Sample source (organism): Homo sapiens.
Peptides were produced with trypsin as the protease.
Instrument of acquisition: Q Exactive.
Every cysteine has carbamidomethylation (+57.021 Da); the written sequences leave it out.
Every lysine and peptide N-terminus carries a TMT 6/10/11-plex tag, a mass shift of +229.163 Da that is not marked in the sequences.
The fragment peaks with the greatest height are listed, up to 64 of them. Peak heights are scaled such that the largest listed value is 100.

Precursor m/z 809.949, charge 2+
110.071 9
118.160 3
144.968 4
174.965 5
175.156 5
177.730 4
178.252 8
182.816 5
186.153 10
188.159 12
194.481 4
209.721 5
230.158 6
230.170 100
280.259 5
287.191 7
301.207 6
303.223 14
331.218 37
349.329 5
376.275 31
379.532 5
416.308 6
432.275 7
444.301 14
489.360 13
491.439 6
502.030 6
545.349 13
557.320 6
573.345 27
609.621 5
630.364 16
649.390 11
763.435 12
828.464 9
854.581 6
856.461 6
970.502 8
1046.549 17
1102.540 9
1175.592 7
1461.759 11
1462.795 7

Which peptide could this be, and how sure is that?
TLEGPENCLK (confidence 0.99)

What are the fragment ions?
230.170: tag ion, 303.223: a1, 331.218: b1, 376.275: y1, 416.308: a2, 444.301: b2, 489.360: y2, 545.349: a3, 573.345: b3, 630.364: b4, 649.390: y3, 763.435: y4, 828.464: a6, 856.461: b6, 970.502: b7, 1046.549: y7, 1175.592: y8

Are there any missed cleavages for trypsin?
None.

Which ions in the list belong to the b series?
b1, b2, b3, b4, b6 and b7.